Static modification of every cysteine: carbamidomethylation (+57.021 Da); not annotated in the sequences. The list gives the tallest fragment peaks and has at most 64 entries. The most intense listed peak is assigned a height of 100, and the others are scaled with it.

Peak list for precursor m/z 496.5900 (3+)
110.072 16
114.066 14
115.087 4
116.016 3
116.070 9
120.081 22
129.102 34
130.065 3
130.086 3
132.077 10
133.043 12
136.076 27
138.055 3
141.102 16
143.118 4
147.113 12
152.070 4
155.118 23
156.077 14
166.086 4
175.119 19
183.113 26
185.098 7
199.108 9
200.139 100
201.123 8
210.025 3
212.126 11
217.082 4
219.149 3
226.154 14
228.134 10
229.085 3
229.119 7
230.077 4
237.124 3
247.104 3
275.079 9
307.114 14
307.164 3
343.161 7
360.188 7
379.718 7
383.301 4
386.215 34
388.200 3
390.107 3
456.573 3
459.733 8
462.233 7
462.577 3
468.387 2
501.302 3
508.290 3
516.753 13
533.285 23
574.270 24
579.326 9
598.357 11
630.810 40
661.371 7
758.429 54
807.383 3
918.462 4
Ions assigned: 120.081 Imm-F | 133.043 Imm-C(cam) | 175.119 y1 | 185.098 y3-NH3++ | 200.139 a2 | 201.123 internal LD-CO | 226.154 internal PK | 228.134 b2 | 229.119 internal LD | 230.077 internal DN | 275.079 internal NC | 343.161 internal LDN | 379.718 y6++ | 386.215 y3 | 390.107 internal DNC | 459.733 y7++ | 516.753 y8++ | 533.285 y4 | 574.270 y9++ | 630.810 y10++ | 661.371 y5 | 758.429 y6 | 918.462 y7
Leading candidate: NILDNCPKFPNR
How sure: fairly high
Calculated monoisotopic mass: 1486.7351 Da
Share of listed intensity explained: 56%
Bond coverage: 9 of 11
Protein match: Thrombospondin-4 (THBS4, P35443)
Position in protein: 577-588

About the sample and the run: Sample source (organism): Homo sapiens. Conditions of this sample: material: urine; clinical group: healthy; extract: protein fraction (ultrafiltration retentate, digested); fraction: fraction 6; method: LC-MS/MS, Q Exactive. The fragmentation method was HCD.